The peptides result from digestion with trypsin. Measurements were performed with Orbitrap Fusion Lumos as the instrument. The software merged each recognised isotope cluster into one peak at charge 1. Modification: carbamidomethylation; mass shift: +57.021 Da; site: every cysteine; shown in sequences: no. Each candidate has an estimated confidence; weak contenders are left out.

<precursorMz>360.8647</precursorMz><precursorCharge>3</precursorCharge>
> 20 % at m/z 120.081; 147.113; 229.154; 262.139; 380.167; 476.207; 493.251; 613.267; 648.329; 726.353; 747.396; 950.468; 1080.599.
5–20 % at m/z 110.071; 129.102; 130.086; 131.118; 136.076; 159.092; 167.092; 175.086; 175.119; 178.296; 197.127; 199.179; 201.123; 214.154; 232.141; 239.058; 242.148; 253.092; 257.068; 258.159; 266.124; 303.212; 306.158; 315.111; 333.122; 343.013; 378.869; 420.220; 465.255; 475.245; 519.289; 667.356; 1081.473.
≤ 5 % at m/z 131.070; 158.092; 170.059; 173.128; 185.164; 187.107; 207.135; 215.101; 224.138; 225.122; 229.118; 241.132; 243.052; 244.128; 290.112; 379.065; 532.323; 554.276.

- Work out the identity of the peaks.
  110.071 → immonium H
158.092 → y(1)-NH3
175.119 → y(1)
214.154 → a(2)
224.138 → b(2)-H2O
225.122 → b(2)-NH3
232.141 → y(2)
242.148 → b(2)
420.220 → y(7)++
475.245 → y(8)-H2O++
476.207 → y(4)
613.267 → y(5)
726.353 → y(6)
950.468 → y(8)-NH3

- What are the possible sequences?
  1. LQLLHDEGR (confidence 0.99)

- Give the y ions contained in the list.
  y1, y2, y4, y5, y6 and y7.

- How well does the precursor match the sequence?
  Calc. m/z 360.8647, error -0.1 ppm.

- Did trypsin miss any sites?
  Missed sites: 0.

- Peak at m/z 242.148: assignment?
  m/z 242.148 is due to b(2), that is, the first 2 residues (LQ), charge 1+.